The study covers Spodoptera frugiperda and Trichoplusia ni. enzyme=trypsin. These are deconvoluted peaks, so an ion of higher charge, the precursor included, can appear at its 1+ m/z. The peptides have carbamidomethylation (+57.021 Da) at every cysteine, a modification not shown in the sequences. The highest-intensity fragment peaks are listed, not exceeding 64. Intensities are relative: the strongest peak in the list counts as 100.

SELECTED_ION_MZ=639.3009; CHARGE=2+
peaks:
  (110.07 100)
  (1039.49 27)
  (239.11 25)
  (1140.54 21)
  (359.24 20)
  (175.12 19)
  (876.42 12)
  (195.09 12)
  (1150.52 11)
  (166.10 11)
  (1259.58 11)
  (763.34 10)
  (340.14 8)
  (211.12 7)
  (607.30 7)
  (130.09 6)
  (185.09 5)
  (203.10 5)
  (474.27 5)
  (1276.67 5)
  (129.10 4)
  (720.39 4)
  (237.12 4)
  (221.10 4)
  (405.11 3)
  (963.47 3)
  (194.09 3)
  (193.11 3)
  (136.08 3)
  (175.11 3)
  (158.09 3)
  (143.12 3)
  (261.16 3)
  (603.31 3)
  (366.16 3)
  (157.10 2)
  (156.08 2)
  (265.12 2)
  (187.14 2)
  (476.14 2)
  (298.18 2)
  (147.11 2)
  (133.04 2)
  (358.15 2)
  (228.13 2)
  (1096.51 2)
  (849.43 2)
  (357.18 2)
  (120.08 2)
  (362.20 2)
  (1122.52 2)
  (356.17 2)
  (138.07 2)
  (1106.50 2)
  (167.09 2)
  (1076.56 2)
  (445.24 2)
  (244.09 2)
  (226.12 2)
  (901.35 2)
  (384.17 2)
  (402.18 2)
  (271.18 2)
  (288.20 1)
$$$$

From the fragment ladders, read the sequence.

Precursor m/z 639.3009 at 2+ works out to 1276.587 Da neutral mass.

y series, C-terminal end first, starting from the mass of water plus a proton (19.018):
y1 175.12: +156.10 = R
y2 288.20: +113.08 = L/I
y3 359.24: +71.04 = A
y4 474.27: +115.03 = D
y5 603.31: +129.04 = E
y6 763.34: +160.03 = C(+57.02)
y7 876.42: +113.08 = L/I
y8 1039.49: +163.07 = Y
y9 1140.54: +101.05 = T
Difference between MH+ and the last y ion: 137.05 = H

b series read N-terminus first; origin at a proton (1.007):
b2 239.11: +238.10 = maybe H + T; order not shown
b3 402.18: +163.07 = Y

The peptide in the match is HTYLCEDAIR, at 1276.587 Da by calculation. These steps cannot tell L from I.

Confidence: 0.99
Peaks accounted for: {"y1": 175.12, "y2": 288.20, "y3": 359.24, "y4": 474.27, "y5": 603.31, "y6": 763.34, "y7": 876.42, "y8": 1039.49, "y9": 1140.54, "b2": 239.11, "b3": 402.18, "y1-NH3": 158.09, "y2-NH3": 271.18, "y9-H2O": 1122.52, "b2-H2O": 221.10, "b3-H2O": 384.17, "b7-H2O": 901.35, "a2": 211.12, "internal-TY-CO": 237.12, "internal-TY": 265.12, "internal-CED": 405.11, "internal-CEDA": 476.14, "imm H": 110.07, "imm C(cam)": 133.04, "imm Y": 136.08}